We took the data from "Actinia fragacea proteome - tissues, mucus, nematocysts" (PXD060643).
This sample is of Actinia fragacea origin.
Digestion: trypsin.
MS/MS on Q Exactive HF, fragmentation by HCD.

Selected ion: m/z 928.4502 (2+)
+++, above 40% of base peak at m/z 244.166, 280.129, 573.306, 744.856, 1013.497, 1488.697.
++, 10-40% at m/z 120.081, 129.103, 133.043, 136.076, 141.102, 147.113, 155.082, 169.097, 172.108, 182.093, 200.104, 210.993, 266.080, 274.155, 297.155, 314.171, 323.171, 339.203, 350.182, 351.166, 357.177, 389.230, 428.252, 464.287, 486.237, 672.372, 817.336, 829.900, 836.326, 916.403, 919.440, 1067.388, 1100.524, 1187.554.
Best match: QAPAPGFSSPEDVPTMPK
Confidence: near certain, 99%
Not ruled out: none
Modified residues: none; Formula: C82H126N20O27S; Monoisotopic mass: 1854.8822 Da; Mass error: +2.0 ppm; Bonds covered: 10 of 17; Protein match: ATPase family AAA domain-containing protein 3-like (LOC116308275, A0A6P8JDE1); Precursor neutral mass: 1854.886 Da
Peak identities:
120.081,imm(F)
129.103,y1-H2O
141.102,AP-CO internal
147.113,y1
155.082,PG internal
169.097,AP internal
172.108,a2
182.093,b2-H2O
200.104,b2
244.166,y2
280.129,b3-NH3
297.155,b3
323.171,PAPG internal
350.182,b4-H2O
351.166,b4-NH3
573.306,y5
672.372,y6
744.856,y14(2+)
919.440,prec-H2O(2+)
1013.497,y9
1100.524,y10
1187.554,y11
1488.697,y14